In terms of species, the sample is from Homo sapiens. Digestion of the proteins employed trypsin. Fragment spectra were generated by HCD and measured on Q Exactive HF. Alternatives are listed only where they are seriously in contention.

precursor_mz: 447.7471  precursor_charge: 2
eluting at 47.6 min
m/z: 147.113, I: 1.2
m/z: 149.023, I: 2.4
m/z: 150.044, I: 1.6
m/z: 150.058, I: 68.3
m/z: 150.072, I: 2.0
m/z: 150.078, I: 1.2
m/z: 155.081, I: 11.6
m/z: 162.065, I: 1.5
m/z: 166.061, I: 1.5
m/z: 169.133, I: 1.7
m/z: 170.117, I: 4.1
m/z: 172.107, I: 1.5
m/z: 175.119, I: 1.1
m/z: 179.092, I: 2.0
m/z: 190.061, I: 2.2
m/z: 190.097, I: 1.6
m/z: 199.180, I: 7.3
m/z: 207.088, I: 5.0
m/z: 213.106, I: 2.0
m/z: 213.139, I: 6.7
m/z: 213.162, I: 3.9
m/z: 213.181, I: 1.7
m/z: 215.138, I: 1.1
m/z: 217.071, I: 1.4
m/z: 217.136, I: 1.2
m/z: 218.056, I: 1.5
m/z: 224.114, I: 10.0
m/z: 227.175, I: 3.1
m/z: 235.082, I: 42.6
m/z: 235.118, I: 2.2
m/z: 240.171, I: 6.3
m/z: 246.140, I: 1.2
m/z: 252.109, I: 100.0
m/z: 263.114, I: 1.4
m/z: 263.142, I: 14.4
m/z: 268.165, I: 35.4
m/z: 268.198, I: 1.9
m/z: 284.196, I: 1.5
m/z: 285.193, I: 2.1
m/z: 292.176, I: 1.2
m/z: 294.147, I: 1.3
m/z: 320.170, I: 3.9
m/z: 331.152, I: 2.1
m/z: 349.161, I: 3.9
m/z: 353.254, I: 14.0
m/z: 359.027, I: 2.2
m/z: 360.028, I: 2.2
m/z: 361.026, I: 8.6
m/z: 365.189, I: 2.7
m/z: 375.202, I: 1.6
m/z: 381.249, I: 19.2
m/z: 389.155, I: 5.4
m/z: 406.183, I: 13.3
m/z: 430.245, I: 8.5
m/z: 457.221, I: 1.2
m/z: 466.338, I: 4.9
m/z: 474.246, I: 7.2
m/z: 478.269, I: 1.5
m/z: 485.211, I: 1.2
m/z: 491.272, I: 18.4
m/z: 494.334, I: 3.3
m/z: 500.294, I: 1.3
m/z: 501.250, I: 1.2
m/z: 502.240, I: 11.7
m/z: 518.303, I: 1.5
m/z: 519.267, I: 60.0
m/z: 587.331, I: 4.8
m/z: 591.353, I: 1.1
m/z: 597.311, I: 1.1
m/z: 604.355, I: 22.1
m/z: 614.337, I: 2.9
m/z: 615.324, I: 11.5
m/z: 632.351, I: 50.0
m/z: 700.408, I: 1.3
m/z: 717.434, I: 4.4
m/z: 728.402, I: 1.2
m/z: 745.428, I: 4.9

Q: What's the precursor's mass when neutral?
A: It is 893.480 Da, since (m/z − 1.00728) × 2 gives that value.

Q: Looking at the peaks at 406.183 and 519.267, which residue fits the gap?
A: They sit 113.084 apart, and that matches leucine or isoleucine (L/I) (residue mass 113.084).

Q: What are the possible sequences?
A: NHPGLLLM
Confidence in the match: 0.99

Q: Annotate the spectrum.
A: 150.058 -> y1+; 263.142 -> y2+; 252.109 -> b2+; 349.161 -> b3+; 406.183 -> b4+; 519.267 -> b5+; 632.351 -> b6+; 745.428 -> b7+; 235.082 -> b2-NH3+; 331.152 -> b3-H2O+; 389.155 -> b4-NH3+; 502.240 -> b5-NH3+; 614.337 -> b6-H2O+; 615.324 -> b6-NH3+; 728.402 -> b7-NH3+; 224.114 -> a2+; 491.272 -> a5+; 604.355 -> a6+; 155.081 -> internal PG; 199.180 -> internal LL-CO; 227.175 -> internal LL; 235.118 -> internal HP; 268.165 -> internal PGL; 284.196 -> internal GLL; 381.249 -> internal PGLL; 494.334 -> internal PGLLL

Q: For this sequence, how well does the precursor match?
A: We calculate m/z 447.7469, so the error is +0.4 ppm.